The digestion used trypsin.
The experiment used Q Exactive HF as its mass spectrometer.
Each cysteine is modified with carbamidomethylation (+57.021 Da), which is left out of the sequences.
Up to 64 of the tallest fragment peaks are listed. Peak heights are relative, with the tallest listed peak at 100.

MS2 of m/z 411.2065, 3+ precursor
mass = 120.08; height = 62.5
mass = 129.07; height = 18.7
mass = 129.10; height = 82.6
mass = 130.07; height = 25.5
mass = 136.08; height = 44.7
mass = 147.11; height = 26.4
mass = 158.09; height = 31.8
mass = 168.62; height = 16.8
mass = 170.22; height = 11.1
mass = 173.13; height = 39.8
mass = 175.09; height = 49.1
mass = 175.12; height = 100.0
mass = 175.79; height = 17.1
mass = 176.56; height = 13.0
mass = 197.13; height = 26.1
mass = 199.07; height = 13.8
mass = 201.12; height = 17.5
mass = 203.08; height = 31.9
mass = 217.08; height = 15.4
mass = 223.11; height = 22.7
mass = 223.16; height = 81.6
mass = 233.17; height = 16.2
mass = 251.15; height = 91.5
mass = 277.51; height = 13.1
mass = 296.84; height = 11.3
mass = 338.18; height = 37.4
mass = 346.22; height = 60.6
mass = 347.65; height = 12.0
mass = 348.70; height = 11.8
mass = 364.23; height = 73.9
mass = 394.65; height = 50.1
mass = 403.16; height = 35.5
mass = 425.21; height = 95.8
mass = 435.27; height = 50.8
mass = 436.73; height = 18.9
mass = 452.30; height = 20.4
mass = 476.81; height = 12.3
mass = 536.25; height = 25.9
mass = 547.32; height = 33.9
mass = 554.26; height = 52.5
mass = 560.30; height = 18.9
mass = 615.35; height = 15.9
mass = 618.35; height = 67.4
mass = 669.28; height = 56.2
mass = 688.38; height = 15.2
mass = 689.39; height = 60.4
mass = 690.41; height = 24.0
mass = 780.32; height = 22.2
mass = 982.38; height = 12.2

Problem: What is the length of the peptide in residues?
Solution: Residue count: 10.

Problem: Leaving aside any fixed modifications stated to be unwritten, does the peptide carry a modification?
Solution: No.

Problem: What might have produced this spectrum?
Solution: HIIAQDESYR (confidence 0.99)

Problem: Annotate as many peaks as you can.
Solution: 175.12 = y_1+; 338.18 = y_2+; 425.21 = y_3+; 554.26 = y_4+; 669.28 = y_5+; 251.15 = b_2+; 364.23 = b_3+; 435.27 = b_4+; 158.09 = y_1-NH3+; 536.25 = y_4-H2O+; 780.32 = y_6-NH3+; 346.22 = b_3-H2O+; 223.16 = a_2+; 199.07 = internal-ES-H2O; 217.08 = internal-ES; 136.08 = immonium Y

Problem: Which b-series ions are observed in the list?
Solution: b2, b3 and b4.